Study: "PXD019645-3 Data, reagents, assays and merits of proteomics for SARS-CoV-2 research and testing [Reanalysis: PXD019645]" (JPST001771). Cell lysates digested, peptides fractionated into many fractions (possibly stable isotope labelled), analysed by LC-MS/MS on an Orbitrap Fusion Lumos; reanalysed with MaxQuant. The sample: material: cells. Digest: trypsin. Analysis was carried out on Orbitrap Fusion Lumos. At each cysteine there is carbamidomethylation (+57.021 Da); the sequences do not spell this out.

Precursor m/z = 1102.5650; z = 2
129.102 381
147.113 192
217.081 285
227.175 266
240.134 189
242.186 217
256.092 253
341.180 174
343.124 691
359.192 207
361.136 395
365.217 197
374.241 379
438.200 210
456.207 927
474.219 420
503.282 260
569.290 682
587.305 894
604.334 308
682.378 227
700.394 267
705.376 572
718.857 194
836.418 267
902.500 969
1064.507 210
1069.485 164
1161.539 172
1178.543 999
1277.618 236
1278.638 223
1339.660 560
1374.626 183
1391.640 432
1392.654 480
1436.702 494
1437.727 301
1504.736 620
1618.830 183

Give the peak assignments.
y1-H2O 129.10, y1 147.11, b2 217.08, internal LL 227.18, y2-H2O 242.19, b3-H2O 256.09, b4-H2O 343.12, internal TGSL 359.19, b4 361.14, y3 374.24, b5-H2O 456.21, b5 474.22, y4 503.28, b6-H2O 569.29, b6 587.31, y5 604.33, b7-H2O 682.38, b7 700.39, y6 705.38, y7 836.42, y9 1064.51, y10-NH3 1161.54, y10 1178.54, y11 1277.62, y12-NH3 1374.63, y12 1391.64, y12 isotope 1392.65, y13 1504.74

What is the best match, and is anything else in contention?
{"DTGSLLLLNVNNNMTTENLK": "99%"}